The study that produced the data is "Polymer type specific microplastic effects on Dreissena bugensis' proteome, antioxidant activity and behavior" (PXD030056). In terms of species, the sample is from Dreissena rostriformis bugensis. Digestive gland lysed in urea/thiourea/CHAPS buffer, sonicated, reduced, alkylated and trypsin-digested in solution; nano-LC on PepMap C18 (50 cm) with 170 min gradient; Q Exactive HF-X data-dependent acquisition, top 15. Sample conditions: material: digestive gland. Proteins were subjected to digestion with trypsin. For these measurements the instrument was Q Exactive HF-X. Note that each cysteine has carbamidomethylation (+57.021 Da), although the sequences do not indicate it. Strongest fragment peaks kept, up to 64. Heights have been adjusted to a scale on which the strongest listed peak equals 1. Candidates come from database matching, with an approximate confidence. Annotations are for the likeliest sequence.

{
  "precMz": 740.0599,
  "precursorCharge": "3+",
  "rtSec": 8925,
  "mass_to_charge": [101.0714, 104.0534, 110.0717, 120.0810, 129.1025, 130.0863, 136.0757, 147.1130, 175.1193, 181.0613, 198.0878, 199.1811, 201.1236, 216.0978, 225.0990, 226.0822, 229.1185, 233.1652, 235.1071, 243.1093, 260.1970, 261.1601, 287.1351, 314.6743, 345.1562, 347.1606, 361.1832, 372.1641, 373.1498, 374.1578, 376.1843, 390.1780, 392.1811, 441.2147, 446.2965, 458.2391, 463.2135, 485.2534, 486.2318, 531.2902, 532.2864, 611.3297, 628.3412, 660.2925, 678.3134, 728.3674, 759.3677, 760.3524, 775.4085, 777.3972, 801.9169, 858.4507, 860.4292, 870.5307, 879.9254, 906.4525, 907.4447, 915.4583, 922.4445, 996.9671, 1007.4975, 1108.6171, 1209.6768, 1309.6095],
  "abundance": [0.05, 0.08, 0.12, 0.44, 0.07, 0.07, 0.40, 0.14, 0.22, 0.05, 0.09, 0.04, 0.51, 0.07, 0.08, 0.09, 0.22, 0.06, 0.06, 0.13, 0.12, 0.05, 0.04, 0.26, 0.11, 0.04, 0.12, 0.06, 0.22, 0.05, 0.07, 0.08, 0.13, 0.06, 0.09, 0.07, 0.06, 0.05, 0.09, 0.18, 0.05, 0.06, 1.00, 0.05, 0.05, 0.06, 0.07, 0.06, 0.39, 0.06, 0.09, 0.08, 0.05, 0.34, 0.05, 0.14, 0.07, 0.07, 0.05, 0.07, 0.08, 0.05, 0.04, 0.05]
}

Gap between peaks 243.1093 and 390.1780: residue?
The step is 147.0687; phenylalanine (F) has residue mass 147.0684 and matches it.

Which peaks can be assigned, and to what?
[(101.0714, "a1"), (104.0534, "imm M"), (110.0717, "imm H"), (120.0810, "imm F"), (129.1025, "y1-H2O"), (130.0863, "y1-NH3"), (147.1130, "y1"), (225.0990, "b2-H2O"), (226.0822, "b2-NH3"), (243.1093, "b2"), (260.1970, "y2"), (372.1641, "b3-H2O"), (373.1498, "b3-NH3"), (376.1843, "internal LFD"), (390.1780, "b3"), (446.2965, "y4"), (485.2534, "b4-H2O"), (486.2318, "b4-NH3"), (801.9169, "y14^2+"), (858.4507, "y15^2+"), (860.4292, "b7-H2O"), (870.5307, "y8"), (1209.6768, "y11")]

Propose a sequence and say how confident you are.
QNFLLFDMTTHPLVDSVIK - 99%
Apparently also in the isolation window: DLYANTVLSGGTTM(ox)FPGIADR (3+, m/z 739.03): y1 175.1193, b2 229.1185, y3 361.1832, b3 392.1811, y5 531.2902, y6 628.3412, b6 678.3134, y7 775.4085, y8 922.4445